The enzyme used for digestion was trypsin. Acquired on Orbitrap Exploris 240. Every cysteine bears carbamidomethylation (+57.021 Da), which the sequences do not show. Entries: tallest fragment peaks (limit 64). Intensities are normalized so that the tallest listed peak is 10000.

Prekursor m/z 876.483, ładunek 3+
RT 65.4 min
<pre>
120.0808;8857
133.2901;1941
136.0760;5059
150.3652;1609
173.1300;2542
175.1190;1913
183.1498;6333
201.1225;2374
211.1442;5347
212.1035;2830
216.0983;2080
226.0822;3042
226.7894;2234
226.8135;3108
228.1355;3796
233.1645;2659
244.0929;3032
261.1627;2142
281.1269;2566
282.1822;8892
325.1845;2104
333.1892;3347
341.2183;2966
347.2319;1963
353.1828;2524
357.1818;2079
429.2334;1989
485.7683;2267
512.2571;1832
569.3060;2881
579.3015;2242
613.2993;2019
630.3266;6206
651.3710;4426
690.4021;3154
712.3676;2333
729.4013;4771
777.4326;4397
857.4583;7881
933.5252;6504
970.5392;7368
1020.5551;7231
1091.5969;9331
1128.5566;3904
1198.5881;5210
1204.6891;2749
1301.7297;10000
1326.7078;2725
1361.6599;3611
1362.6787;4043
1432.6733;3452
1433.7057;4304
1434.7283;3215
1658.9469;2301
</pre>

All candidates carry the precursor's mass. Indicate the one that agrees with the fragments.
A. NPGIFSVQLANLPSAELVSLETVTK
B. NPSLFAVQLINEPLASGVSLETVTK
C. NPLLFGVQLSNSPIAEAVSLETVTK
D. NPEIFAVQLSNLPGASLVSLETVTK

B, that is, NPSLFAVQLINEPLASGVSLETVTK. Looking at matched b and y ions, we get 4 for A, 15 for B, 5 for C and 8 for D.

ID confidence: secure, 99%
Ions assigned: 347.23 [y3], 690.40 [y6], 777.43 [y7], 933.53 [y9], 1020.56 [y10], 1091.60 [y11], 1204.69 [y12], 1301.73 [y13], 651.37 [y13++], 212.10 [b2], 630.33 [b6], 729.40 [b7], 857.46 [b8], 970.54 [b9], 1326.71 [b12], 281.13 [b3-H2O], 613.30 [b6-NH3], 712.37 [b7-NH3], 173.13 [SL-CO internal], 183.15 [PL-CO internal], 201.12 [SL internal], 211.14 [PL internal], 216.10 [ASG internal], 226.08 [NE-H2O internal], 228.14 [VQ internal], 233.16 [LF-CO internal], 244.09 [NE internal], 261.16 [LF internal], 282.18 [PLA internal], 341.22 [VQL internal], 429.23 [VSLE internal], 120.08 [imm. F]